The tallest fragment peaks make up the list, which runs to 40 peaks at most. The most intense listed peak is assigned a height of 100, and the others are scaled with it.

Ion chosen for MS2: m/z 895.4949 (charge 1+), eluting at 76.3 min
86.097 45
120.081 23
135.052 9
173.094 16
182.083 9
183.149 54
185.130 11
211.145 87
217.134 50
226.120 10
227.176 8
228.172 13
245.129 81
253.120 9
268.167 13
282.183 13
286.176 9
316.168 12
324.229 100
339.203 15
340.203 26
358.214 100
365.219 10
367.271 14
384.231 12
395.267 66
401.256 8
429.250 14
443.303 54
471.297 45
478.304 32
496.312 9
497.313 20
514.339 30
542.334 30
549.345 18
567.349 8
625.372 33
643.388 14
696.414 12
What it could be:
- FPLLATAY (prob. 99%)
PTMs: none
Formula: C45H66N8O11
Explained intensity: 65%
Protein match: Peroxisomal acyl-coenzyme A oxidase 1 (ACOX1, Q15067)
Position in protein: 332-339
Observed mass: 894.488 Da
Annotated peaks:
86.097 45 immonium L/I
120.081 23 immonium F
135.052 9 unassigned
173.094 16 unassigned
182.083 9 y(1)
183.149 54 unassigned
185.130 11 unassigned
211.145 87 unassigned
217.134 50 a(2)
226.120 10 unassigned
227.176 8 unassigned
228.172 13 unassigned
245.129 81 b(2)
253.120 9 y(2)
268.167 13 internal LAT-H2O
282.183 13 unassigned
286.176 9 internal LAT
316.168 12 unassigned
324.229 100 internal PLL
339.203 15 unassigned
340.203 26 unassigned
358.214 100 b(3)
365.219 10 unassigned
367.271 14 unassigned
384.231 12 unassigned
395.267 66 internal PLLA
401.256 8 unassigned
429.250 14 unassigned
443.303 54 a(4)
471.297 45 b(4)
478.304 32 unassigned
496.312 9 internal PLLAT
497.313 20 unassigned
514.339 30 a(5)
542.334 30 b(5)
549.345 18 unassigned
567.349 8 internal PLLATA
625.372 33 b(6)-H2O
643.388 14 b(6)
696.414 12 b(7)-H2O

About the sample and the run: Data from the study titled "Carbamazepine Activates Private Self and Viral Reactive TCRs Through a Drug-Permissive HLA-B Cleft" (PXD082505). Origin (species): Homo sapiens. The sample: strain: 721.221 B-lymphoblastoid cell line (monoallelic HLA); material: cells; genotype: HLA-B*15:02; treatment: no drug; extract: HLA class I-bound peptides (W6/32 immunoprecipitation, acid elution). Digestion: none; peptides measured without protease treatment. Recorded with HCD fragmentation (instrument: Orbitrap Fusion).